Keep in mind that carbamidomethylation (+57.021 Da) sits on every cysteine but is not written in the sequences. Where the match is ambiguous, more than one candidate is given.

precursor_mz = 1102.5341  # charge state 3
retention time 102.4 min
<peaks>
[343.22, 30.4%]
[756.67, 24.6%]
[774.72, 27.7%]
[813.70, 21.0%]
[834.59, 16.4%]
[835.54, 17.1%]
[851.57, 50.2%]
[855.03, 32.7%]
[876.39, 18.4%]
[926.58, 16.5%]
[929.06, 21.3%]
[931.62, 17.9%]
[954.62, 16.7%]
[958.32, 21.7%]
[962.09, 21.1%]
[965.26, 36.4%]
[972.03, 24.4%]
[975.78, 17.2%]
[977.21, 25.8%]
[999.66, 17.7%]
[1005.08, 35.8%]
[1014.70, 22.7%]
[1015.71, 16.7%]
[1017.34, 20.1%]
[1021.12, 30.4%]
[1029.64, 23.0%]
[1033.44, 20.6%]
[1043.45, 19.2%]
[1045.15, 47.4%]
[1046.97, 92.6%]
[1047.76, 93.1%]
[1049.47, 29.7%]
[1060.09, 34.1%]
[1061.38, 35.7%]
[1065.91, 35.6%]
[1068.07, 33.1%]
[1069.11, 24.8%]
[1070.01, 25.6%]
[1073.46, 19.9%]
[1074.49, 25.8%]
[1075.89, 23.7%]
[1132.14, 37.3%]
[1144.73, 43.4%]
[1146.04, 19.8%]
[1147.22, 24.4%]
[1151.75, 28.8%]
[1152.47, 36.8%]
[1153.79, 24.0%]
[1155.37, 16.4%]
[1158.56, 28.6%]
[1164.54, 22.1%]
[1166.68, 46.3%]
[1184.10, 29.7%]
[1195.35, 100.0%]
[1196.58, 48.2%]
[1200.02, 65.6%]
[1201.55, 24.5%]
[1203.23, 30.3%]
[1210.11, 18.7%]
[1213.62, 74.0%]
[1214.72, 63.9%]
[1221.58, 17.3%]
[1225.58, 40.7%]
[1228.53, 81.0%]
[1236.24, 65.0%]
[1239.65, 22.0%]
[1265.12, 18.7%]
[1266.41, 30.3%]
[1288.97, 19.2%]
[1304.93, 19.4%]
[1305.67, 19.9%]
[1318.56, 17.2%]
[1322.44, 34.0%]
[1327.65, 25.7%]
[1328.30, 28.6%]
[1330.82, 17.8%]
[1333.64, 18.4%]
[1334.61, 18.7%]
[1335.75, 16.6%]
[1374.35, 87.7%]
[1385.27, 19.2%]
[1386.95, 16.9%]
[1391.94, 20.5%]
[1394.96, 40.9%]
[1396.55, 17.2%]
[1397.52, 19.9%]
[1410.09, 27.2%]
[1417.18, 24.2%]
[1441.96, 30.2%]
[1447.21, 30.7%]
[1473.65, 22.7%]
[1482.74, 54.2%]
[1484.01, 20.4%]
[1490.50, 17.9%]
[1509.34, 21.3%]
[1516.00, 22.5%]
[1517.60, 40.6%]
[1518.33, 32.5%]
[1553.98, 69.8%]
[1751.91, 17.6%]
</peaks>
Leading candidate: (ac)-SYPQGYLYQAPGSLALYSCPAYGASALAAPR
Chance of being right: 90%
Molecular formula: C151H221N37O45S
Monoisotopic mass: 3304.5863 Da
Bonds covered: 14 of 30
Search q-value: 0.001
Protein: Iroquois-class homeodomain protein IRX-2 (IRX2, Q9BZI1)
Protein positions: 2-32
Precursor neutral mass: 3304.580 Da
Stretches of unproven order: S1-Q4, G5-L7, Q9-A10, P11-S13, L14-L16, A21-Y22, A24-A28, P30-R31
Marked peaks: y11 at 1047.76, y21^2 at 1046.97, y24^2 at 1228.53, b10 at 1213.62, b10 M+1 at 1214.72, b7 at 851.57, y12 at 1144.73, y27^2 at 1394.96, b29^2 at 1517.60, y3 at 343.22, y8 at 756.67, y11-18 at 1029.64, b8 at 1014.70, b17^2 at 958.32, y9 at 813.70, y14 at 1391.94, y13 at 1304.93, b16 at 1751.91, b8 M+1 at 1015.71, y18^2 at 926.58, y16^2 or b7-17 at 834.59

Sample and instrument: The sample derives from Homo sapiens. Conditions of this sample: strain: 38HK (HPV38 E6/E7-transformed keratinocytes); material: nuclear protein extract; extract: tandem affinity purification (IgG then calmodulin). The protease used was trypsin. Fragment spectra were generated by CID and measured on LTQ Orbitrap Elite. Fragment tolerance: 0.5 m/z.